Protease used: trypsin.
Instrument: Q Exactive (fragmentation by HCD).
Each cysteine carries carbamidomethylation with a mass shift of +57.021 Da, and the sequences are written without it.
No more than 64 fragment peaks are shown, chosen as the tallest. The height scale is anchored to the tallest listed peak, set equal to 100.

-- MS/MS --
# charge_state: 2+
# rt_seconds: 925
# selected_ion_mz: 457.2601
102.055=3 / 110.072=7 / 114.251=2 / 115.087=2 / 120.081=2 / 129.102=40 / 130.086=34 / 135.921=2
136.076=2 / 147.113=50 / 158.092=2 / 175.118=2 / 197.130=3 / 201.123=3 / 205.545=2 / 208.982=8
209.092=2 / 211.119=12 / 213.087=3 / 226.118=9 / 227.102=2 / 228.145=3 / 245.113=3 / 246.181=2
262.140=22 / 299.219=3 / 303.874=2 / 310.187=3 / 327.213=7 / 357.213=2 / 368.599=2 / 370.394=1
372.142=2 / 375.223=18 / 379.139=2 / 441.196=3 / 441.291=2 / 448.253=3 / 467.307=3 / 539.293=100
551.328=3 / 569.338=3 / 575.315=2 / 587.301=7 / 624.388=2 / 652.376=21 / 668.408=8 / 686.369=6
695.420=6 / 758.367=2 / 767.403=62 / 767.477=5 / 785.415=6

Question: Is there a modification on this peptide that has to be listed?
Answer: No, none to report.

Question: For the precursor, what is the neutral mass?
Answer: 912.506 Da, obtained as 2 × (m/z − 1.00728).

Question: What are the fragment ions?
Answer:
- y1 +K, 147.113
- y2 +D, 262.140
- y3 +L, 375.223
- y5 +PD, 587.301
- y6 +V, 686.369
- b2 +AR, 228.145
- b3 +V, 327.213
- b5 +PD, 539.293
- b6 +L, 652.376
- b7 +D, 767.403
- y1-H2O, 129.102
- y1-NH3, 130.086
- y2-NH3, 245.113
- y3-H2O, 357.213
- b2-NH3, 211.119
- b3-NH3, 310.187
- a3, 299.219
- parent-H2O²⁺, 448.253
- internal VP, 197.130
- internal PD, 213.087
- internal PDLD, 441.196

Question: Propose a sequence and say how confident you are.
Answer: ARVPDLDK
P(correct): 99%